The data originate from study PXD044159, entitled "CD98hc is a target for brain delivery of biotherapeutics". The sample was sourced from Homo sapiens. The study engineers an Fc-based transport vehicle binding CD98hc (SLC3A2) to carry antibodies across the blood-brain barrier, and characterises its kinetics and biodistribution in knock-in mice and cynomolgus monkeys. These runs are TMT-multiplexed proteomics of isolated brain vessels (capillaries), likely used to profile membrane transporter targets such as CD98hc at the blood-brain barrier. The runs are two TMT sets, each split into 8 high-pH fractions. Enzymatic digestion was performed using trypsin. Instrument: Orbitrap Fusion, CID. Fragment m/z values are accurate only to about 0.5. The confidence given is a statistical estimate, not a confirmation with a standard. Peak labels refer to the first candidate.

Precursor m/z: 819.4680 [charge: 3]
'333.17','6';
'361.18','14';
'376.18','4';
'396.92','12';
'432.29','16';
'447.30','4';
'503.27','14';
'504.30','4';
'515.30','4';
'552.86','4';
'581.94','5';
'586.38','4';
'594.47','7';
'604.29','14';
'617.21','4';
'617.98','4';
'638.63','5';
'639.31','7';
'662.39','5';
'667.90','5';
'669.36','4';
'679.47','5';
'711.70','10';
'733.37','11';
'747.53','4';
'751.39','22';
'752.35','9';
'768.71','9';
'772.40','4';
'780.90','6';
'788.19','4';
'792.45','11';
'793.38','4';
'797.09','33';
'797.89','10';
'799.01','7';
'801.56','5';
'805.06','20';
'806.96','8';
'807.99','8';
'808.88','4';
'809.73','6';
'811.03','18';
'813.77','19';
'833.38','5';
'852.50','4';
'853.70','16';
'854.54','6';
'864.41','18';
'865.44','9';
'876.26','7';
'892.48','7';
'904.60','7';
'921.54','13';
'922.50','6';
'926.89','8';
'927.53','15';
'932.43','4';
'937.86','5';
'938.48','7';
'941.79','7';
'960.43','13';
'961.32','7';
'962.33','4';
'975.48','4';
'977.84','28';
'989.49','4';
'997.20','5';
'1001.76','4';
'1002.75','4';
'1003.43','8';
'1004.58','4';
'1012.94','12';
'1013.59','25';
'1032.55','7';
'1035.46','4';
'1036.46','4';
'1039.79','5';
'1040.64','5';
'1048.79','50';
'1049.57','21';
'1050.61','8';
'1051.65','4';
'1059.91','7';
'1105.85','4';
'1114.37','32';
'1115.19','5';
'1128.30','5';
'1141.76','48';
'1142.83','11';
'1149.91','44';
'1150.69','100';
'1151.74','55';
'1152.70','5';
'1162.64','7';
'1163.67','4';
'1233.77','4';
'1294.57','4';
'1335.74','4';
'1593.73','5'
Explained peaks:
mz,ion
333.17,a(1)
361.18,b(1)
396.92,y(4)++
432.29,b(2)
503.27,b(3)
504.30,b(3) iso1
515.30,y(2)-NH3
586.38,b(4)-H2O
604.29,b(4)
662.39,y(3)-NH3
667.90,y(9)++
679.47,y(3)
711.70,y(10)++
733.37,b(5)-H2O
751.39,b(5)
752.35,b(5) iso1
768.71,y(11)++ or b(13)++
792.45,y(4)
793.38,y(4) iso1
797.09,y(12)++
813.77,precursor-H2O+++
853.70,y(13)++
864.41,b(6)
865.44,b(6) iso1
921.54,y(5)
922.50,y(5) iso1
926.89,y(14)++
977.84,y(15)++
1012.94,y(16)++
1032.55,y(6)-NH3
1035.46,b(8)
1048.79,y(17)++
1049.57,y(6)
1050.61,y(6) iso1
1141.76,b(17)++
1162.64,y(7)
1163.67,y(7) iso1
1233.77,y(8)
1294.57,b(11)
Best match: (+229.16)-MAATFIGNSTAIQELFK(+229.16)R
Probability correct: 90%
PTMs: a TMT 6/10/11-plex tag on the N-terminus and a TMT 6/10/11-plex tag on K17
Calculated monoisotopic mass: 2455.3663 Da
Explained intensity: 45%
Backbone bonds with an ion: 15 of 17
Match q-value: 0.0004
Neutral mass: 2455.382 Da
Order taken from the database: G7-N8, F16-K17